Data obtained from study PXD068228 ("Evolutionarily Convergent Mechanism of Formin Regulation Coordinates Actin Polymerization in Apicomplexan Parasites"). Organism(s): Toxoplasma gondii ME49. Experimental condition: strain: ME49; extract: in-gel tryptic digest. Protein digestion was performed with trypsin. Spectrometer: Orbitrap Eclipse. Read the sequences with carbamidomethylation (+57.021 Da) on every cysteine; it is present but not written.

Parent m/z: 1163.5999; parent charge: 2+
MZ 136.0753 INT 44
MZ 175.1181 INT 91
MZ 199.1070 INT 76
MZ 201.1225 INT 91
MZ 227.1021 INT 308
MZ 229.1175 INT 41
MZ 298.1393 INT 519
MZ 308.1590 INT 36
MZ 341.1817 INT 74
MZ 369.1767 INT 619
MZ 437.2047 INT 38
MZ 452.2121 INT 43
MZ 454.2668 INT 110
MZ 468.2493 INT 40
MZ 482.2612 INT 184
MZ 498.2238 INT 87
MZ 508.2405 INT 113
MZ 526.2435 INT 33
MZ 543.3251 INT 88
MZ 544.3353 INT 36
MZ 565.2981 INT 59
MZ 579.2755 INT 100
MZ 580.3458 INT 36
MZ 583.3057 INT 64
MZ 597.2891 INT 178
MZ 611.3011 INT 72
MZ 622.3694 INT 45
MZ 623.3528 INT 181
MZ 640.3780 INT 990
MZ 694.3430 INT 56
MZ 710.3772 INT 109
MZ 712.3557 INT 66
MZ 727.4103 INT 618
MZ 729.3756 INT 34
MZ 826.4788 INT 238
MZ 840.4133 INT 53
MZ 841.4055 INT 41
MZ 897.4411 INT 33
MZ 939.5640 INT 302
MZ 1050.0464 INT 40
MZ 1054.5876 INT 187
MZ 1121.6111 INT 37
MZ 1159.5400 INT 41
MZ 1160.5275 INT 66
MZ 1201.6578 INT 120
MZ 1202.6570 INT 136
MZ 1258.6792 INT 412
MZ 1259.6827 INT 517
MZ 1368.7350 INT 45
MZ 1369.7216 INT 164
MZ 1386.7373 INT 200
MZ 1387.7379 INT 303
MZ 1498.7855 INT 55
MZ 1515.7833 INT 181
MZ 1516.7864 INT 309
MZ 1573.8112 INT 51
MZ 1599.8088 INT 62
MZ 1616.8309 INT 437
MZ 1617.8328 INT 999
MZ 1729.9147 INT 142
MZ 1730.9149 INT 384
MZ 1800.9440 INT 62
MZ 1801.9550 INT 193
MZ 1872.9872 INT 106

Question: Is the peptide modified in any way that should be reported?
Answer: The answer is no.

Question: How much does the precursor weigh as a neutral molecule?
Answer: 2325.185 Da, found by subtracting 1.00728 from the m/z and multiplying the difference by 2.

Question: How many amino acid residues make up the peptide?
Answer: A total of 22 residues.

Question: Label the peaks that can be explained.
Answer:
- 175.12: y1 +R
- 543.33: y5
- 640.38: y6 +P
- 727.41: y7 +S
- 826.48: y8 +V
- 939.56: y9 +I
- 1054.59: y10 +D
- 1201.66: y11 +F
- 1258.68: y12 +G
- 1386.74: y13 +Q
- 1515.78: y14 +E
- 1616.83: y15 +T
- 1729.91: y16 +I
- 1800.94: y17 +A
- 229.12: b2 +EV
- 597.29: b6
- 710.38: b7 +I
- 622.37: y6-H2O
- 623.35: y6-NH3
- 1368.74: y13-H2O
- 1369.72: y13-NH3
- 308.16: b3-H2O
- 437.20: b4-H2O
- 508.24: b5-H2O
- 579.28: b6-H2O
- 201.12: a2
- 199.11: internal PE-CO
- 227.10: internal PE
- 298.14: internal PEA
- 369.18: internal PEAA
- 482.26: internal PEAAI
- 583.31: internal PEAAIT
- 1202.66: y11 13C
- 1259.68: y12 13C
- 1387.74: y13 13C
- 1516.79: y14 13C

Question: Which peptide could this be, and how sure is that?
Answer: EVPEAAITEQGFDIVSPPGTLR, probability 0.99

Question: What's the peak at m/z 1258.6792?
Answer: That's y12 at m/z 1258.6792, in other words the last 12 residues (GFDIVSPPGTLR), charge 1+.

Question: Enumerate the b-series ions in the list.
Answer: b2, b6 and b7.

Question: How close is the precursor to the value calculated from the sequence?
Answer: From the calculated m/z, 1163.5999, an error of 0.0 ppm follows.